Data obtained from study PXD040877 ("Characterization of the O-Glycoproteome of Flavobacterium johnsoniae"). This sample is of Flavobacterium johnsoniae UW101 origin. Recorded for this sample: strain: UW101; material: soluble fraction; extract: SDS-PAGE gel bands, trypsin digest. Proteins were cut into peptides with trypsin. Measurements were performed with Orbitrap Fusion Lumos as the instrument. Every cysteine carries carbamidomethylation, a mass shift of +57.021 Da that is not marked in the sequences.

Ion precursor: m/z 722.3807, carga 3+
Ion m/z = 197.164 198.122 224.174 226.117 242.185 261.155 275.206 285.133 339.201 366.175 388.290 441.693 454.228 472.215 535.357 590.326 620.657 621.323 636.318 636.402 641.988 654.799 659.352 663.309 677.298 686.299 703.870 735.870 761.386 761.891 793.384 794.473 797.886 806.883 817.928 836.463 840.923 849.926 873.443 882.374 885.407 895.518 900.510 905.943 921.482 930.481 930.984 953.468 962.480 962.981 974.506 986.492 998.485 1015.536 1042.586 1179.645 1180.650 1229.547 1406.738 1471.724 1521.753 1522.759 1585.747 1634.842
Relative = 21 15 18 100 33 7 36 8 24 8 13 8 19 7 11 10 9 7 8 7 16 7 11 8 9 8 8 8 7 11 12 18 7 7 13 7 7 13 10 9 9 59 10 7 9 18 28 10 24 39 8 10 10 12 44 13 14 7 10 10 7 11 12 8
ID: KLPQIDGSM[Oxidation]HFTASTFLKK, near certain
PTMs: oxidation on M9 | Formula: C98H157N25O28S | Monoisotopic mass: 2164.1351 Da | Error: -6.8 ppm | Bond coverage: 12 of 18 | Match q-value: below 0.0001 | Species: Flavobacterium johnsoniae | Measured neutral mass: 2164.120 Da
Annotated peaks: 275.21: y2 +KK, 388.29: y3 +L, 535.36: y4 +F, 636.40: y5 +T, 794.47: y7 +AS, 895.52: y8 +T, 1042.59: y9 +F, 1179.65: y10 +H, 590.33: y10^2, 735.87: y13^2 +GSM[Oxidation], 1585.75: y14 +D, 793.38: y14^2, 849.93: y15^2 +I, 962.48: y17^2 +PQ, 641.99: y17^3, 242.19: b2 +KL, 986.49: b9, 1406.74: y13-64, 703.87: y13-64^2, 1521.75: y14-64, 761.39: y14-64^2, 1634.84: y15-64, 817.93: y15-64^2, 840.92: y15-18^2, 930.48: y17-64^2, 953.47: y17-18^2, 224.17: b2-18, 339.20: b6-18^2, 806.88: b15-18^2, 198.12: int. PQ-28, 226.12: int. PQ, 285.13: int. HF, 454.23: int. PQID, 761.89: y14-64^2 iso1, 930.98: y17-64^2 iso1, 962.98: y17^2 iso1, 1180.65: y10 iso1, 1522.76: y14-64 iso1